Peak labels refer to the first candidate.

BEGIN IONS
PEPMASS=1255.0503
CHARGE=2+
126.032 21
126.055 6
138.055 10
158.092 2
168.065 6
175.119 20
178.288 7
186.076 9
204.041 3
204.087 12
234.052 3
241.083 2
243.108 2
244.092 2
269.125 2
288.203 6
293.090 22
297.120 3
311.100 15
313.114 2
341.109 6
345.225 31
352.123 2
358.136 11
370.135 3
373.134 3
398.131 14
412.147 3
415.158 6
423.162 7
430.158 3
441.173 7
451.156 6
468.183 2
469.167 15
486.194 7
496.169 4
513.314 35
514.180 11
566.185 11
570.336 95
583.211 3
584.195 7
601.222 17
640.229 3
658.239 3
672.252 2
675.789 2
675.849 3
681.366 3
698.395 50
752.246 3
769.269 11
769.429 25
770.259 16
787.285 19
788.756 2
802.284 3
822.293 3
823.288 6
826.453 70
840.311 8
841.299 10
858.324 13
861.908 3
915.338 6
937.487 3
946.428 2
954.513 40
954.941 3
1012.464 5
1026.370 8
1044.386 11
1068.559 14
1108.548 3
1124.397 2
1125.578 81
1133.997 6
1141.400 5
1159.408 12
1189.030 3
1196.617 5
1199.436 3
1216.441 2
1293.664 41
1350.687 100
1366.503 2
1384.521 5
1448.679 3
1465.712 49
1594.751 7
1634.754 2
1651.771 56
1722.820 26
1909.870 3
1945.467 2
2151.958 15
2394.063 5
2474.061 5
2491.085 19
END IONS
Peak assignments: 175.119 -> y1 +R, 288.203 -> y2 +L, 345.225 -> y3 +G, 513.314 -> y5 +PA, 570.336 -> y6 +G, 698.395 -> y7 +Q, 769.429 -> y8 +A, 826.453 -> y9 +G, 954.513 -> y10 +Q, 1068.559 -> y11 +N, 1125.578 -> y12 +G, 1196.617 -> y13 +A, 1293.664 -> y14 +P, 1350.687 -> y15 +G, 675.849 -> y15^2, 1465.712 -> y16 +D, 1594.751 -> y17 +E, 1651.771 -> y18 +G, 1722.820 -> y19 +A, 861.908 -> y19^2, 954.941 -> y21^2 +GE, 1012.464 -> y22^2 +D, 2151.958 -> y24 +GA, 2394.063 -> y27 +GAN, 244.092 -> b3 +N(+0.98)GA, 358.136 -> b4 +N, 415.158 -> b5 +G, 486.194 -> b6 +A, 601.222 -> b7 +D, 658.239 -> b8 +G, 787.285 -> b9 +E, 858.324 -> b10 +A, 915.338 -> b11 +G, 1044.386 -> b12 +E, 1159.408 -> b13 +D, 1216.441 -> b14 +G, 1384.521 -> b16 +PA, 158.092 -> y1-NH3, 681.366 -> y7-NH3, 937.487 -> y10-NH3, 1108.548 -> y12-NH3, 1448.679 -> y16-NH3, 1634.754 -> y18-NH3, 946.428 -> y21-NH3^2, 1189.030 -> y27-NH3^2, 341.109 -> b4-NH3, 398.131 -> b5-NH3, 468.183 -> b6-H2O, 469.167 -> b6-NH3, 583.211 -> b7-H2O, 584.195 -> b7-NH3, 640.229 -> b8-H2O, 769.269 -> b9-H2O, 770.259 -> b9-NH3, 840.311 -> b10-H2O, 841.299 -> b10-NH3, 1026.370 -> b12-H2O, 1141.400 -> b13-H2O, 1366.503 -> b16-H2O, 243.108 -> int NQ, 373.134 -> int ADGE
Best candidate: N(+0.98)GANGADGEAGEDGPAGNQGAQGPAGLR
How sure: probable, 90%
Lower-ranked matches: NGAN(+0.98)GADGEAGEDGPAGNQGAQGPAGLR (outside chance, 10%)
PTMs: deamidation on N1
Monoisotopic mass: 2508.0861 Da
Share of listed intensity explained: 81%
Cleavages seen: 25 of 27
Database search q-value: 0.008
Measured neutral mass: 2508.086 Da

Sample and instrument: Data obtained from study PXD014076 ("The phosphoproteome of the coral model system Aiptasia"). The sample was taken from Exaiptasia diaphana. Sample details: material: whole anemones; extract: TiO2 phosphopeptide enrichment after high pH fractionation. Peptides were produced with trypsin as the protease. The software merged each recognised isotope cluster into one peak at charge 1.